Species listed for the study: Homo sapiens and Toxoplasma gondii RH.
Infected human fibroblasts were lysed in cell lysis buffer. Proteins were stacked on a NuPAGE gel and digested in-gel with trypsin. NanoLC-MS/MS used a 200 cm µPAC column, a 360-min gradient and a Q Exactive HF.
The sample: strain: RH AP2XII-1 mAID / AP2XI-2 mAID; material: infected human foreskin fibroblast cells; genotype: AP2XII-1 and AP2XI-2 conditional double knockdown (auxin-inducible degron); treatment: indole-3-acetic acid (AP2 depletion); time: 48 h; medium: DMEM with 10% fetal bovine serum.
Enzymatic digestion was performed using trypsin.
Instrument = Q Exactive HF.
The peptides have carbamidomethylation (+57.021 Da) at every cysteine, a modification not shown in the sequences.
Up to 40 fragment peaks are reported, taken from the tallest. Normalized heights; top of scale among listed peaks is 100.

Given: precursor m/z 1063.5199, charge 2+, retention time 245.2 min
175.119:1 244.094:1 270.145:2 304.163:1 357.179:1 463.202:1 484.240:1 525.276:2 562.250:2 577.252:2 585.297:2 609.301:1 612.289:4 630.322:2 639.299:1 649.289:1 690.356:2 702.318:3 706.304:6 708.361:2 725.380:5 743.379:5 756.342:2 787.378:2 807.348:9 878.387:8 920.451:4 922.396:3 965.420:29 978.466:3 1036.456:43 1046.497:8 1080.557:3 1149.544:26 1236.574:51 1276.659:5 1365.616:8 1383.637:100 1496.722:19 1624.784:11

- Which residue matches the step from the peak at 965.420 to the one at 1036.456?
  Taking the difference yields 71.036, in agreement with alanine (A), residue mass 71.037.

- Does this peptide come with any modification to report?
  The answer is no.

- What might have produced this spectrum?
  SLSVDQIFSLASATGSEEER (confidence 99%)

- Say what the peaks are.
  175.119 -> y_1 | 304.163 -> y_2 | 562.250 -> y_4 | 649.289 -> y_5 | 706.304 -> y_6 | 807.348 -> y_7 | 878.387 -> y_8 | 965.420 -> y_9 | 1036.456 -> y_10 | 1149.544 -> y_11 | 1236.574 -> y_12 | 1383.637 -> y_13 | 1496.722 -> y_14 | 1624.784 -> y_15 | 1365.616 -> y_13-H2O | 270.145 -> b_3-H2O | 484.240 -> b_5-H2O | 725.380 -> b_7-H2O | 244.094 -> int. DQ | 357.179 -> int. DQI

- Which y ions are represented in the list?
  y1, y2, y4, y5, y6, y7, y8, y9, y10, y11, y12, y13, y14 and y15.